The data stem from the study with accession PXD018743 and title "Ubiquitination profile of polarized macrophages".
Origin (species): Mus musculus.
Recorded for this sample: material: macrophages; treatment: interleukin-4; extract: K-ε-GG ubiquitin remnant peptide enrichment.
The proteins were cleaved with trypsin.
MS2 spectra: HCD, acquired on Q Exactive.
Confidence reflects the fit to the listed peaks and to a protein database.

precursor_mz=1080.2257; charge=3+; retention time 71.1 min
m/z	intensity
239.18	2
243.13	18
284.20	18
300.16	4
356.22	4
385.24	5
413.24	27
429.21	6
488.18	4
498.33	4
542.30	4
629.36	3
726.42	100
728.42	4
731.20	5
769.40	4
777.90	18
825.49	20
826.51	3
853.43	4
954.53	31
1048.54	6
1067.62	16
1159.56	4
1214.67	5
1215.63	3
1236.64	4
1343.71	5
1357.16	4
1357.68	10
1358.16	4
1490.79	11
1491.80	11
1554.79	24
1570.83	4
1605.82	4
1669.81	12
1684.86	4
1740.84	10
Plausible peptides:
1. GILEINETSSVLK[GG]ADPDQM[Oxidation]IEVPNNIIR: 0.99
Error: +0.1 ppm
Source protein: Myeloid cell nuclear differentiation antigen-like protein (Mndal, D0QMC3)
Organism: Mus musculus
Precursor neutral mass: 3237.655 Da
Stretches of unproven order: G1-L3, N6-E7, T8-V11, L12-K13, P16-Q18, N24-R28
Fragment assignments:
ion	m/z
LE internal	243.13
b3	284.20
a4	385.24
b4	413.24
K[GG]AD internal	429.21
PDQM[Oxidation] internal	488.18
y5	629.36
y6	726.42
b7	769.40
y13^2	777.90
y7	825.49
b8-NH3	853.43
y8	954.53
y17^2	1048.54
y9	1067.62
y10	1214.67
y23^2	1357.16
y13-CH4SO	1490.79
y13-CH4SO iso1	1491.80
y13	1554.79
y14-CH4SO	1605.82
y14	1669.81
b15	1684.86
y15	1740.84